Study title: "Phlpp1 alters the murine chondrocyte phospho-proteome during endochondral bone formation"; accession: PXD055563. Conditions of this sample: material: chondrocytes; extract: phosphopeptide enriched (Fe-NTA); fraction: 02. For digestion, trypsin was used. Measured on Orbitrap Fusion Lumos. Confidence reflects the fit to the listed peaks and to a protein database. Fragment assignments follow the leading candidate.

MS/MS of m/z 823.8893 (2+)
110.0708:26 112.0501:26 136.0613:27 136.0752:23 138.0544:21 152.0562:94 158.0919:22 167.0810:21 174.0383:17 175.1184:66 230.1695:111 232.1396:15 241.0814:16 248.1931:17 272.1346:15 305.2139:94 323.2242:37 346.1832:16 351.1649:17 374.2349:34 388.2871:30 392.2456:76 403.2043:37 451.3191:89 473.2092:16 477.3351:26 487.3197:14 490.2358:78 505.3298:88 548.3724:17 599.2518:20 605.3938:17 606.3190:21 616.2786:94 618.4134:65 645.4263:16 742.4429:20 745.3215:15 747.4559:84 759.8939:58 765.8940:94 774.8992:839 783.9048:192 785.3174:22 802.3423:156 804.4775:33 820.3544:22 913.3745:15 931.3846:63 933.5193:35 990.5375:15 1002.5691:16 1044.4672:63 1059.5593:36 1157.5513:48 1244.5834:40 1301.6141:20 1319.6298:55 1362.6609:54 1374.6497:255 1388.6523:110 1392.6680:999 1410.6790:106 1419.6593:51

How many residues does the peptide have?
The peptide is 14 residues long.

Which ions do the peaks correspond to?
  175.12 y1 +R
  232.14 y2 +G
  346.18 y4 +GG
  403.20 y5 +G
  490.24 y6 +S
  392.25 b1 +[TMTpro]-S
  505.33 b2 +L
  618.41 b3 +L
  747.46 b4 +E
  804.48 b5 +G
  933.52 b6 +E
  990.54 b7 +G
  158.09 y1-NH3
  272.13 y3-NH3
  473.21 y6-NH3
  616.28 y8-H3PO4
  745.32 y9-H3PO4
  802.34 y10-H3PO4
  931.38 y11-H3PO4
  1044.47 y12-H3PO4
  487.32 b2-H2O
  1059.56 b8-H3PO4
  477.34 a2
  774.90 parent-H3PO4++
  305.21 cleaved tag

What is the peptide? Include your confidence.
#1 [TMTpro]-SLLEGEGS[Phospho]SGGGGR - fairly confident

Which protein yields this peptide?
Keratin, type I cytoskeletal 10 (KRT10, P13645, Homo sapiens), residues 451 to 464.

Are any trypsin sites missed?
No missed cleavages.

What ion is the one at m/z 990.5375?
m/z 990.5375 represents b7, namely the first 7 residues (SLLEGEG), charge 1+.

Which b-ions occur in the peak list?
b1, b2, b3, b4, b5, b6 and b7.